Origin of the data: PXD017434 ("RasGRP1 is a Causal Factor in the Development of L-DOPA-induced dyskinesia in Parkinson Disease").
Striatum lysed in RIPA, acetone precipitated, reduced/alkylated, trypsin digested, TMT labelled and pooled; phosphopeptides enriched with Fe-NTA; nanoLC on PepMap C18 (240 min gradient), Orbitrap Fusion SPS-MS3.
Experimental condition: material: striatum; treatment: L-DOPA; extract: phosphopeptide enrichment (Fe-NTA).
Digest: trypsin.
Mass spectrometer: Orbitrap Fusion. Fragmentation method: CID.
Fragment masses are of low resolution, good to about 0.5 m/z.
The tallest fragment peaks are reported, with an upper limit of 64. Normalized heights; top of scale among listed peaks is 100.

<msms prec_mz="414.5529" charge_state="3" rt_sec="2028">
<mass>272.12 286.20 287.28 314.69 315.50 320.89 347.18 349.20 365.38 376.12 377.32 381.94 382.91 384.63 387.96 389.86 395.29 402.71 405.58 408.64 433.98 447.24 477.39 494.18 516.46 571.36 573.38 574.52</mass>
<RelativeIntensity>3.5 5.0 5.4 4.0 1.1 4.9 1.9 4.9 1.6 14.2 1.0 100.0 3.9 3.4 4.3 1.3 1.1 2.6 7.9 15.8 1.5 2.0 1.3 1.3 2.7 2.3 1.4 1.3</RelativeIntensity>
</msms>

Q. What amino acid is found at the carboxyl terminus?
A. Lysine, symbol K.

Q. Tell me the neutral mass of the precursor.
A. M = (m/z − 1.00728) × 3 = 1240.637 Da.

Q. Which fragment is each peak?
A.
- 376.12: y1 +K[TMT6plex]
- 571.36: b3 +[TMT6plex]-FGH
- 286.20: b3 2+
- 314.69: b4 2+ +G
- 287.28: y4-H3PO4 2+
- 381.94: p-H3PO4 3+
- 408.64: p-H2O 3+
- 377.32: y1 isotope

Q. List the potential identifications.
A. [TMT6plex]-FGHGS[Phospho]AK[TMT6plex] (confident)

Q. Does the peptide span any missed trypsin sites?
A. It has none.